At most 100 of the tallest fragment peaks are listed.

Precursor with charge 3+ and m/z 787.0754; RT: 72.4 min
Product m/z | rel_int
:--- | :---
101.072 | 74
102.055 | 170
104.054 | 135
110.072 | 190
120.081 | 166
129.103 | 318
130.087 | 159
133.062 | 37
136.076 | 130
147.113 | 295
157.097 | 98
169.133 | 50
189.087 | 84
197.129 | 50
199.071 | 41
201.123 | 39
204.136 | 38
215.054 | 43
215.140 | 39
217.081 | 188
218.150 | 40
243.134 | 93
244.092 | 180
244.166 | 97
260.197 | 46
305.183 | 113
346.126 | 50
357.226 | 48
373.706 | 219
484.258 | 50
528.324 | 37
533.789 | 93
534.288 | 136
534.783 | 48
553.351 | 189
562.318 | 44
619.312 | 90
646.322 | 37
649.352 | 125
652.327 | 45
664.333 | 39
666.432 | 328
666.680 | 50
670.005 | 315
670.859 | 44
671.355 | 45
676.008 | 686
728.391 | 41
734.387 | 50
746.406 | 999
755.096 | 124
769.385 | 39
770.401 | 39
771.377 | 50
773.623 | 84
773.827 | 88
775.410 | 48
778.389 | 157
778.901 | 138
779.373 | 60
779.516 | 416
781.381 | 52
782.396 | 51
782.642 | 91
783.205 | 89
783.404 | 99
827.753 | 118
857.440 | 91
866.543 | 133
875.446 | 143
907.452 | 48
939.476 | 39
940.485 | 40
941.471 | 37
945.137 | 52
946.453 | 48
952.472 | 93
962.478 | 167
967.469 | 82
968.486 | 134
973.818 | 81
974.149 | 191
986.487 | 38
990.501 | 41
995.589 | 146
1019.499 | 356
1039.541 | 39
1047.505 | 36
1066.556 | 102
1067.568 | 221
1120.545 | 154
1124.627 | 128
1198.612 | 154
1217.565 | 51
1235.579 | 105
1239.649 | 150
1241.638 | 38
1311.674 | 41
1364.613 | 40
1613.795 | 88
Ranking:
* SRIPVLLSEEDTGSEPSGSLSAK	0.99
Modified residues: none; Molecular formula: C99H167N27O39; Bonds covered: 17 of 22; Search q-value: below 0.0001; Protein: Tau-tubulin kinase 1 (Ttbk1, Q6PCN3); Location: 1047-1069; Observed mass: 2358.204 Da
Fragment ions: 102.06 [immonium E], 129.10 [y1-H2O], 130.09 [y1-NH3], 147.11 [y1], 169.13 [int. PV-CO], 189.09 [int. SE-CO], 197.13 [int. PV], 199.07 [int. SE-H2O], 201.12 [y2-NH3], 217.08 [int. SE], 218.15 [y2], 305.18 [y3], 346.13 [int. SEE], 357.23 [b3], 373.71 [y8(2+)], 553.35 [b5], 562.32 [y6], 649.35 [y7], 666.43 [b6], 670.86 [b12(2+)], 671.36 [b12(2+) 13C], 728.39 [y8-H2O], 746.41 [y8], 779.52 [b7], 781.38 [prec-NH3(3+)], 857.44 [y9-H2O], 866.54 [b8], 875.45 [y9], 962.48 [y10], 995.59 [b9], 1019.50 [y11], 1120.55 [y12], 1124.63 [b10], 1217.57 [y13-H2O], 1235.58 [y13], 1239.65 [b11], 1364.61 [y14], 1613.80 [b15]

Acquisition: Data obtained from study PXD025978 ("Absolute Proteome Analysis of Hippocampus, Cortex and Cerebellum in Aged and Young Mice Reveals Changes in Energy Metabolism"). Source organism: Mus musculus. Sample conditions: strain: C57BL/10J; extract: SDS lysate, MED FASP LysC and trypsin digest. Peptides were produced with trypsin as the protease. Acquired on Q Exactive HF with HCD.